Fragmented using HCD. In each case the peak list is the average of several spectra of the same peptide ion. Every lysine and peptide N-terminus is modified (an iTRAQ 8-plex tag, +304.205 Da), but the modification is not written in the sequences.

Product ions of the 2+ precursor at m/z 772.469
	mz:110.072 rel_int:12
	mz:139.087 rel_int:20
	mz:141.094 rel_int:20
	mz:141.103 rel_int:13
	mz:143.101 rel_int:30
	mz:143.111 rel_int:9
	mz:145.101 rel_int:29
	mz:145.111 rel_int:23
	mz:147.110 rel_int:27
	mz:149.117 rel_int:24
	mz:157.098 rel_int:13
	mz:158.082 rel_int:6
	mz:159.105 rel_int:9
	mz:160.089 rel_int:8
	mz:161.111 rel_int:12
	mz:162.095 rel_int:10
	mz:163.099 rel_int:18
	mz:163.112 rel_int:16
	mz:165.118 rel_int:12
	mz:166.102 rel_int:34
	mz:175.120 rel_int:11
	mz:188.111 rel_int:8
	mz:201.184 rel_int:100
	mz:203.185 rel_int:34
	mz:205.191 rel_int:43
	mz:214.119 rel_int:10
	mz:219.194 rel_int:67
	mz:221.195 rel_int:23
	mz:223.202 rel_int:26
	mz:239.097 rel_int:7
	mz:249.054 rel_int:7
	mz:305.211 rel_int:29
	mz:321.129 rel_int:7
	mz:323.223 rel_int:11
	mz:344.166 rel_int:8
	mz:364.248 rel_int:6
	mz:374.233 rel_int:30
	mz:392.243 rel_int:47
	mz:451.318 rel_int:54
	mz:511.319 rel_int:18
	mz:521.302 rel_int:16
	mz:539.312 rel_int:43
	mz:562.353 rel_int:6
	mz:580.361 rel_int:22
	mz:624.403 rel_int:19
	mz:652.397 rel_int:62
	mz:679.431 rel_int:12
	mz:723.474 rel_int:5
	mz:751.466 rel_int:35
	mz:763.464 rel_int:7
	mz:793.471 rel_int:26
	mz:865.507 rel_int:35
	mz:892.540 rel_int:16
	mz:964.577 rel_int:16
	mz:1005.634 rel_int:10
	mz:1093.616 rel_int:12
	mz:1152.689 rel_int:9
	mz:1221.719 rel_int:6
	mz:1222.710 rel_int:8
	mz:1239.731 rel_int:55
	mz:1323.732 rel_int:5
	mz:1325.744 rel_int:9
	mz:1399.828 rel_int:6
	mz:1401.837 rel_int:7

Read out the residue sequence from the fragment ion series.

The neutral mass is 1542.923 Da for the 2+ precursor at m/z 772.469.

y series, C-terminal residue first, counted from water plus a proton (19.018):
y1 451.318: +432.300 = K(+304.21)
y2 580.361: +129.043 = E
y3 679.431: +99.070 = V
y4 793.471: +114.040 = N
y5 892.540: +99.069 = V
y7 1152.689: +260.149 = possibly F + L/I
Whole peptide (MH+) minus the last y ion: 391.24 = S with the terminal +304.21

b ladder (N-terminus first), start = proton (1.007):
b1 392.243: +391.236 = S with the terminal +304.21
b2 539.312: +147.069 = F
b3 652.397: +113.085 = L/I
b4 751.466: +99.069 = V
b5 865.507: +114.041 = N
b6 964.577: +99.070 = V
b7 1093.616: +129.039 = E
Subtracting water and the last b ion from MH+: 432.30 = K(+304.21)

Matched to SFLVNVEK, 1542.923 Da calc. Caveat: nothing in these steps tells L from I.

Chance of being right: 0.99
Peak annotations:
ion	m/z
intact tag	305.211
a1	364.248
b1	392.243
y1	451.318
a2	511.319
b2-H2O	521.302
b2	539.312
y2-H2O	562.353
y2	580.361
a3	624.403
b3	652.397
y3	679.431
a4	723.474
b4	751.466
p-H2O++	763.464
y4	793.471
b5	865.507
y5	892.540
b6	964.577
b7	1093.616
y7	1152.689